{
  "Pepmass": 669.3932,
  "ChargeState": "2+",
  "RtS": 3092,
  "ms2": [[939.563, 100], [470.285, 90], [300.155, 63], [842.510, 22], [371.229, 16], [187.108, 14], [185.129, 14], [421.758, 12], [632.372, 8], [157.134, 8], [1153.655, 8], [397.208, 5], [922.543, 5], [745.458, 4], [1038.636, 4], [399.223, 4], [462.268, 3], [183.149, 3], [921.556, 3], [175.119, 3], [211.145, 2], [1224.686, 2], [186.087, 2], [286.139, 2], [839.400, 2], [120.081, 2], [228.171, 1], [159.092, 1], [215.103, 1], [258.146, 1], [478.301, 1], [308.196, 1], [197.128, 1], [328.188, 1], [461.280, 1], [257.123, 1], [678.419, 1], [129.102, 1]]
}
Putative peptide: IADVPPLGITVSR, confident
Modifications: none
Calculated monoisotopic mass: 1336.7715 Da
Backbone bonds with an ion: 9 of 12
Order taken from the database: G8-I9, T10-S12
Annotated peaks: y1+ = 175.119, y4+ = 462.268, y6+ = 632.372, y7+ = 745.458, y8+ = 842.510, y8++ = 421.758, y9+ = 939.563, y9++ = 470.285, y10+ = 1038.636, y11+ = 1153.655, y12+ = 1224.686, b2+ = 185.129, b3+ = 300.155, b4+ = 399.223, y9-H2O+ = 921.556, y9-NH3+ = 922.543, y9-H2O++ = 461.280, a2+ = 157.134, a4+ = 371.229, int. PL-CO = 183.149, int. VS = 187.108, int. VP = 197.128, int. PL = 211.145, int. DV = 215.103, int. ADV = 286.139, int. PPL = 308.196, int. PPLGI = 478.301

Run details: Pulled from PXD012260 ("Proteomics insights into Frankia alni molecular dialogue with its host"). Sample source (organism): Frankia alni ACN14a. Recorded for this sample: strain: ACN14a. The enzyme used for digestion was trypsin. The mass spectrometer used for acquisition was Q Exactive.